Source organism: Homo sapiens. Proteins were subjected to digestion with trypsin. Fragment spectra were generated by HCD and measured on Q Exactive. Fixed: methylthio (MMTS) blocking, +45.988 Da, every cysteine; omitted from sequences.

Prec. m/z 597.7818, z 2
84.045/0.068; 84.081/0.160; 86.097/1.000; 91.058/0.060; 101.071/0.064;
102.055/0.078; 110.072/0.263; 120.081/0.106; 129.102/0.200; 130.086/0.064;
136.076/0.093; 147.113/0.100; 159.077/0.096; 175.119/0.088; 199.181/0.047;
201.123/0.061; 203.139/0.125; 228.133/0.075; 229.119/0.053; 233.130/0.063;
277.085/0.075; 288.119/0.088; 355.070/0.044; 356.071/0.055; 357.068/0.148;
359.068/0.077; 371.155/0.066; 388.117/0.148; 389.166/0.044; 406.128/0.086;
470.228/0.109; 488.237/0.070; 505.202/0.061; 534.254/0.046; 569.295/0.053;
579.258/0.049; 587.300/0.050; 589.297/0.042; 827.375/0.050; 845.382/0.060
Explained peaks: 203.139 = y2 +IA, 159.077 = b2 +TG, 288.119 = b3 +E, 389.166 = b4 +T, 488.237 = b5 +V, 587.300 = b6 +V, 845.382 = b8 +EE, 371.155 = b4-H2O, 470.228 = b5-H2O, 569.295 = b6-H2O, 827.375 = b8-H2O, 201.123 = int TV, 229.119 = int VE, 277.085 = int EM[+15.9949], 388.117 = int EEM[+15.9949]-H2O, 406.128 = int EEM[+15.9949], 84.045 = imm. E-H2O, 86.097 = imm. L/I, 102.055 = imm. E
Best match: TGETVVEEM[+15.9949]IA (99%)
Mods: oxidation on M9
Theoretical neutral mass: 1193.5486 Da
Error: +0.4 ppm
Matched intensity: 56%
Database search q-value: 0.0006
Protein: PHD finger protein 3 (PHF3, Q92576)
Neutral mass: 1193.549 Da
Residues the ladder does not order: T1-G2, I10-A11